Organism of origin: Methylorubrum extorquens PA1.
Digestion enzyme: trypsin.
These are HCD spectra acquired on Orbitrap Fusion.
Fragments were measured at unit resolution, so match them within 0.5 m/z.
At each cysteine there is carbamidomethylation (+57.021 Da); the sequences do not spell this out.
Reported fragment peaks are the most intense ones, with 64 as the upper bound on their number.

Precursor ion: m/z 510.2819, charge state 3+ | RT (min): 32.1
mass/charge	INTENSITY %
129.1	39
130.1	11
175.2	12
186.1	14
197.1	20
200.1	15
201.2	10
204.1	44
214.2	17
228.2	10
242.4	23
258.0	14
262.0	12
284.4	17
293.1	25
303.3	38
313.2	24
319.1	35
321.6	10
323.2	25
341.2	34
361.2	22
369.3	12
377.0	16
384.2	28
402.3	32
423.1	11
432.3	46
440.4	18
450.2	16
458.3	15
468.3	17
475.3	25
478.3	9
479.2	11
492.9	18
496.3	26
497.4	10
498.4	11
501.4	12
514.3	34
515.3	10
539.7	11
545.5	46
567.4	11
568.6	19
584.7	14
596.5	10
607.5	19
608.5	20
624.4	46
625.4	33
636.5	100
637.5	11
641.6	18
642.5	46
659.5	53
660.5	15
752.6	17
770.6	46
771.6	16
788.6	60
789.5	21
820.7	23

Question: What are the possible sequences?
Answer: QIASNAGVEGSIVVGK
Reliability: very high

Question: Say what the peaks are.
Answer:
* 204.1 = y2
* 214.2 = a2
* 303.3 = y3
* 313.2 = b3
* 402.3 = y4
* 496.3 = b5-H2O
* 498.4 = y5-NH3
* 514.3 = b5
* 567.4 = b6-H2O
* 624.4 = b7-H2O
* 659.5 = y7
* 660.5 = y7+i
* 788.6 = y8
* 789.5 = y8+i

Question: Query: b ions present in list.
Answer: b3 and b5.